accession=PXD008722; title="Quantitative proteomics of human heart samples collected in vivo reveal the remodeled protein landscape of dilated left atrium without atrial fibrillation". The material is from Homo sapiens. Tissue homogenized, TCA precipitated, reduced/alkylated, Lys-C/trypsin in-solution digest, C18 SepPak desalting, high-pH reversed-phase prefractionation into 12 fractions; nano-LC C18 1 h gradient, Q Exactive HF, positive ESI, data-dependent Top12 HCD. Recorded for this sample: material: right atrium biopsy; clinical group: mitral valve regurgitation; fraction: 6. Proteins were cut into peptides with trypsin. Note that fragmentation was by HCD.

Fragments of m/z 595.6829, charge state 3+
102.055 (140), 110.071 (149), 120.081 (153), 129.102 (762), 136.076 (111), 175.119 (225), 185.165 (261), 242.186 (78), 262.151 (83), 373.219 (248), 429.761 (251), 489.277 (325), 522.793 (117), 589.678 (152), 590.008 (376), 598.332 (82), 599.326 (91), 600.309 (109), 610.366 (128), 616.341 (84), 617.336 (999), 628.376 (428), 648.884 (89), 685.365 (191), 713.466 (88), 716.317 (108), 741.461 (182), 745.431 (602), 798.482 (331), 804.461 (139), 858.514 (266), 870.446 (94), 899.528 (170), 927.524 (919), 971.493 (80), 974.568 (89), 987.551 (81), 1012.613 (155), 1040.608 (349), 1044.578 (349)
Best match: RLGLSTLGELKQNLSR, near certain
Modifications: none; Elemental formula: C76H137N25O24; Intensity explained: 76%; Bond coverage: 9 of 15; Protein match: Tumor protein D54 (TPD52L2, O43399); Residues: 80-95; Protein's organism: Homo sapiens; Neutral mass: 1784.027 Da; Order taken from the database: R1-T6, N13-L14
Fragment annotation:
102.055	E immonium
175.119	y1+
242.186	LK internal
262.151	y2+
373.219	y6++
429.761	y7++
489.277	y4+
522.793	y9++
589.678	precursor-H2O+++
590.008	precursor-NH3+++
599.326	y5-H2O+
600.309	y5-NH3+
610.366	b6-H2O+
617.336	y5+
628.376	b6+
648.884	b12++
713.466	a7+
741.461	b7+
745.431	y6+
798.482	b8+
858.514	y7+
899.528	a9+
927.524	b9+
987.551	y8+
1012.613	a10+
1040.608	b10+
1044.578	y9+